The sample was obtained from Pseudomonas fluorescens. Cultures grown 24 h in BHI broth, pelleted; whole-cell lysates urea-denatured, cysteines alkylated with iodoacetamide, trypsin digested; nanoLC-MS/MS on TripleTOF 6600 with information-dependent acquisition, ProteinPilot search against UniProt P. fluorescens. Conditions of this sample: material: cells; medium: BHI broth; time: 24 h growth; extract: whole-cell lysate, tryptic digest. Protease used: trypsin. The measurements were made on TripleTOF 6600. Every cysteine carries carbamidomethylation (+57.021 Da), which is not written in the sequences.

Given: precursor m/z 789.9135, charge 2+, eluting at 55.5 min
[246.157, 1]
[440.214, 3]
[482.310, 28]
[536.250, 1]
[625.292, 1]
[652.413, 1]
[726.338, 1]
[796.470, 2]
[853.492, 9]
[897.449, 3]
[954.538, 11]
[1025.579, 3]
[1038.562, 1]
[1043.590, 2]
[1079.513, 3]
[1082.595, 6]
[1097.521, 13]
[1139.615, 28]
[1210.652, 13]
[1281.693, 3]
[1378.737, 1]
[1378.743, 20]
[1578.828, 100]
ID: EAPAAGGATGGSGIPPIR - near certain
Monoisotopic mass: 1577.8162 Da
Fragment ions: 482.31 [y4] | 652.41 [y6] | 796.47 [y8] | 853.49 [y9] | 954.54 [y10] | 1025.58 [y11] | 1082.60 [y12] | 1139.62 [y13] | 1210.65 [y14] | 1281.69 [y15] | 1378.74 [y16] | 440.21 [b5] | 625.29 [b8] | 726.34 [b9] | 1097.52 [b14] | 536.25 [b7-H2O] | 1079.51 [b14-H2O] | 1578.83 [precursor]